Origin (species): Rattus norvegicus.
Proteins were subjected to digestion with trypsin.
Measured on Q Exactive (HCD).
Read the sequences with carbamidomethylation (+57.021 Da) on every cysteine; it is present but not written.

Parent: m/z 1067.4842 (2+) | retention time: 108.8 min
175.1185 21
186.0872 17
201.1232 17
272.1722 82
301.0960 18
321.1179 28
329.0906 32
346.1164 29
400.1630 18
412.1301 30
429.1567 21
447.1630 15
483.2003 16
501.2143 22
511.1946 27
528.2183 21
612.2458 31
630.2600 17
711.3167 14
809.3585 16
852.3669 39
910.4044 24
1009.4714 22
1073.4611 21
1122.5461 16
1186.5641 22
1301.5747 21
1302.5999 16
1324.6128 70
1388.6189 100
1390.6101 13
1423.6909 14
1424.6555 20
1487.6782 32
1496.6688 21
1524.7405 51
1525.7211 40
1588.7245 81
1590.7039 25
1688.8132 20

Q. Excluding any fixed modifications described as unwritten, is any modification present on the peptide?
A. Yes: oxidation on M13.

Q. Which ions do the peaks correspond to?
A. [(175.1185, "y1"), (186.0872, "b2"), (201.1232, "internal TV"), (272.1722, "y2"), (329.0906, "b3-NH3"), (346.1164, "b3"), (429.1567, "b4-H2O"), (447.1630, "b4"), (528.2183, "b5-H2O"), (630.2600, "b6-NH3"), (809.3585, "y6"), (910.4044, "y7"), (1009.4714, "y8-CH4SO"), (1073.4611, "y8"), (1122.5461, "y9-CH4SO"), (1186.5641, "y9"), (1301.5747, "y10"), (1324.6128, "y11-CH4SO"), (1388.6189, "y11"), (1487.6782, "y12"), (1588.7245, "y13")]

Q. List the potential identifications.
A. QGCTVTVSDLYTM[Oxidation]NFEPR
P(correct): 0.99

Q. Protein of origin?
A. Ribosyldihydronicotinamide dehydrogenase [quinone] (Nqo2, Q6AY80), residues 33 to 50; it is shared, with other genes numbering 1.